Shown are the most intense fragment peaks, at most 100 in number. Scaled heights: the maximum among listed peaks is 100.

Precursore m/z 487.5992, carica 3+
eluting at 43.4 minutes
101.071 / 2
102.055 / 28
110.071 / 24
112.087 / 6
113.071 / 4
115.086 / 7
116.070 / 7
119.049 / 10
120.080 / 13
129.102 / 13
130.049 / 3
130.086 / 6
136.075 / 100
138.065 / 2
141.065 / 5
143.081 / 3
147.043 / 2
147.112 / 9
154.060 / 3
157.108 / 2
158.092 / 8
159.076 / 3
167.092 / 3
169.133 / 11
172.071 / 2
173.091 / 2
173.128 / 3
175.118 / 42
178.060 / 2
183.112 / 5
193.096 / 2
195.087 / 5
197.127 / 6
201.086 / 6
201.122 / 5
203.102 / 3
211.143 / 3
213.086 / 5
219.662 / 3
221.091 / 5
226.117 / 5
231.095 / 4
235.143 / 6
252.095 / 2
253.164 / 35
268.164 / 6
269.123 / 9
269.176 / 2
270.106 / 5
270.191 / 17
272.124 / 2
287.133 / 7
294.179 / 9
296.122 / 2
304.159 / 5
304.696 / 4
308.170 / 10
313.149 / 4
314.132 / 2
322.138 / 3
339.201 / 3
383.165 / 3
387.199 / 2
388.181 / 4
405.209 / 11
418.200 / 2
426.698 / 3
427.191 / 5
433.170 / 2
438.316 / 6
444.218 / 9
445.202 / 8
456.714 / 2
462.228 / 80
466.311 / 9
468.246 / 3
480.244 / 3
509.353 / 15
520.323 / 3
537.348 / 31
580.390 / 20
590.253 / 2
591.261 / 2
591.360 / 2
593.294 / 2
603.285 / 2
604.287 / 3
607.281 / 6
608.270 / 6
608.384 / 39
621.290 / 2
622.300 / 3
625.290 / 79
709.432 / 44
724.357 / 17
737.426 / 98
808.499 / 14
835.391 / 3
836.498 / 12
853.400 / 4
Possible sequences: {"LRPVAAEVYGTER": "99%"}
Theoretical neutral mass: 1459.7783 Da
Mass error: -1.7 ppm
Intensity explained: 80%
Bond coverage: 10 of 12
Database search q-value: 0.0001
Source protein: Lactotransferrin (LTF, P02788)
Protein positions: 93-105
Observed mass: 1459.776 Da
Assignments:
102.055,Imm-E
112.087,Imm-R-NH3
115.086,internal-AA-CO
136.075,Imm-Y
141.065,internal-GT-H2O
143.081,internal-AA
157.108,y1-H2O
158.092,y1-NH3
159.076,internal-GT
169.133,internal-PV-CO
173.091,internal-AE-CO
175.118,y1
193.096,internal-YG-CO
197.127,internal-PV
201.086,internal-AE
203.102,internal-TE-CO
213.086,internal-TE-H2O
221.091,internal-YG
231.095,internal-TE
253.164,b2-NH3
268.164,internal-PVA
269.176,b5 2+
270.191,b2
272.124,internal-AAE
287.133,y2-NH3
304.159,y2
304.696,b6 2+
313.149,y5 2+
322.138,internal-YGT
339.201,internal-PVAA
387.199,y3-H2O
388.181,y3-NH3
405.209,y3
418.200,y7-H2O 2+
438.316,a4
444.218,y4-H2O
445.202,y4-NH3
462.228,y4
466.311,b4
468.246,internal-PVAAE
509.353,a5
520.323,b5-NH3
537.348,b5
580.390,a6
591.360,b6-NH3
607.281,y5-H2O
608.270,y5-NH3
608.384,b6
625.290,y5
709.432,a7
724.357,y6
737.426,b7
808.499,a8
835.391,y7-H2O
836.498,b8
853.400,y7

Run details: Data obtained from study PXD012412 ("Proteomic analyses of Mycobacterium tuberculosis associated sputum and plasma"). The study covers Mycobacterium tuberculosis and Homo sapiens. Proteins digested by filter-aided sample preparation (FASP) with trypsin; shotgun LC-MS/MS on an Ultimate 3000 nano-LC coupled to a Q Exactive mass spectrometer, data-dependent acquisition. Conditions of this sample: extract: FASP tryptic digest. Proteins were proteolysed with trypsin. Tandem mass spectra were obtained on Q Exactive by means of HCD fragmentation.